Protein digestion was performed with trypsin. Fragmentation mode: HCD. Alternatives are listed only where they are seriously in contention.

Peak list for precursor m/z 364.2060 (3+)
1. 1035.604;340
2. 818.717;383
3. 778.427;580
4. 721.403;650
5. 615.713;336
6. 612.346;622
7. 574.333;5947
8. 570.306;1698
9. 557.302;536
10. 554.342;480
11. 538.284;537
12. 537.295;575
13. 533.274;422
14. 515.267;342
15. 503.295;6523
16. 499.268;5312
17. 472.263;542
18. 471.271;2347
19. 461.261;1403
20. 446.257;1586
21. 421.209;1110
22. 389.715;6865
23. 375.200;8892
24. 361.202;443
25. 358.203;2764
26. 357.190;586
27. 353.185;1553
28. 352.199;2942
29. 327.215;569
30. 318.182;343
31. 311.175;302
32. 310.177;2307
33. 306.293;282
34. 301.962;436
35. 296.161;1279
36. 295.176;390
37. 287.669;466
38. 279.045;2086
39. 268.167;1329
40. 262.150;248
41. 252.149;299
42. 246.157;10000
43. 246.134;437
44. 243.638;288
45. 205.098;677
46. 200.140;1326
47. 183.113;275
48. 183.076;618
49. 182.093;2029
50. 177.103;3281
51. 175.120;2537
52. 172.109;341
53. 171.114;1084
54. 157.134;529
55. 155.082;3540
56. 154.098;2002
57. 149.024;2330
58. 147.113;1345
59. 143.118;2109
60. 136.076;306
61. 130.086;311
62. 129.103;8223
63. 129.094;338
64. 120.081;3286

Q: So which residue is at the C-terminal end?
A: That is arginine (R).

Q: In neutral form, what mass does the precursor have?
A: 1089.596 Da = 3 × (m/z − 1.00728).

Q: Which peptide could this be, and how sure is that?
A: QALGFAKEAR
Estimated confidence: high
Competing matches: none found

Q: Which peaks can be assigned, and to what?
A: y1 at 175.120; y2 at 246.157; y3 at 375.200; y4 at 503.295; y4^2+ at 252.149; y5 at 574.333; y5^2+ at 287.669; y6 at 721.403; y6^2+ at 361.202; y7 at 778.427; y7^2+ at 389.715; y8^2+ at 446.257; y3-H2O at 357.190; y4-NH3^2+ at 243.638; y5-NH3 at 557.302; b2-H2O at 182.093; b2-NH3 at 183.076; b3-H2O at 295.176; b3-NH3 at 296.161; b4-H2O at 352.199; b4-NH3 at 353.185; b5-H2O at 499.268; b6-H2O at 570.306; a2 at 172.109; parent-H2O^3+ at 358.203; int. LG-CO at 143.118; int. LG at 171.114; int. GF-CO at 177.103; int. AK at 200.140; int. GF at 205.098; int. LGF at 318.182; imm(F) at 120.081

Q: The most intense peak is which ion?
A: At m/z 246.157 the ion is y2, which denotes the last 2 residues (AR), charge 1+.

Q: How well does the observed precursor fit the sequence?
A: The deviation from the calculated m/z of 364.2050 is +2.8 ppm.

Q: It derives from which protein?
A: Transmembrane protein 44 (TMEM44, Q2T9K0), residues 322 to 331.